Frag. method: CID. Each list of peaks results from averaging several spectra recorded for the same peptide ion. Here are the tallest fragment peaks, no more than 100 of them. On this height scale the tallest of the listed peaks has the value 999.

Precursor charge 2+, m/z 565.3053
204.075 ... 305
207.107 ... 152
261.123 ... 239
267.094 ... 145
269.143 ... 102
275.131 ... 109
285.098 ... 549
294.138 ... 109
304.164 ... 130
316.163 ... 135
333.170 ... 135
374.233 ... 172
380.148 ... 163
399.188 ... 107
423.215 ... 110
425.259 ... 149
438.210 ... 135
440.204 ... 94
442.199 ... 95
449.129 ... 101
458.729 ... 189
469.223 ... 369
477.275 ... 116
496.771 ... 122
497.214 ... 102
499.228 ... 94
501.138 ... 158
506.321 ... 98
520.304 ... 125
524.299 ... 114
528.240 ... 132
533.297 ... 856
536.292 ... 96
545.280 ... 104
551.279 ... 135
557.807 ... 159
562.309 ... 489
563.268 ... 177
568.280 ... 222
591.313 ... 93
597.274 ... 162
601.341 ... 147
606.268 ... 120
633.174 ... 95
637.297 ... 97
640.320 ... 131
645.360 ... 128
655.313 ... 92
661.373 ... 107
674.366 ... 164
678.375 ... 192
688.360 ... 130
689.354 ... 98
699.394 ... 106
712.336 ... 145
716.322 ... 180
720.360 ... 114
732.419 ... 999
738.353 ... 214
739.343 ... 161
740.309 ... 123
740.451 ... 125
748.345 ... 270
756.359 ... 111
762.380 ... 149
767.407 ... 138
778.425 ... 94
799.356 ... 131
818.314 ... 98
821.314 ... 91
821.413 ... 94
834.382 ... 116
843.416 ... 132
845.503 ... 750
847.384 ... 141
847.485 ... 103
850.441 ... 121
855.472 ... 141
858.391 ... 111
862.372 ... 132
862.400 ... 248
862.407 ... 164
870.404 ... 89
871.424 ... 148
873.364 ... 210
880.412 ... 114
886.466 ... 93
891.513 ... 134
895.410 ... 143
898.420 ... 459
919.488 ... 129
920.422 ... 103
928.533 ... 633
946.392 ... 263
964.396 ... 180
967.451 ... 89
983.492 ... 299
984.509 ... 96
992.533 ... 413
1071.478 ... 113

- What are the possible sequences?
  * HM(+15.99)IAVSTNLK - 99%

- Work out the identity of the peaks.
  b2-18 267.094; b2 285.098; y3 374.233; b4 469.223; y9^2+ 496.771; parent-64^2+ 533.297; y5-17 545.280; y5 562.309; b5 568.280; b6-64 591.313; b6-18 637.297; b6 655.313; y6 661.373; y7 732.419; b7-18 738.353; b7-18 13C 739.343; b7 756.359; y8 845.503; b8 870.404; b9-64 919.488; y9-64 928.533; b9 983.492; b9 13C 984.509; y9 992.533

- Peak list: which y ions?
  y3, y5, y6, y7, y8 and y9.

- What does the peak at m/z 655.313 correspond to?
  m/z 655.313, ion b6, the first 6 residues (HMIAVS), charge 1+.

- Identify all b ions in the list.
  b2, b4, b5, b6, b7, b8 and b9.

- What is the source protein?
  Glucose-6-phosphate isomerase, cytosolic (PHI1, P49105), residues 243 to 252.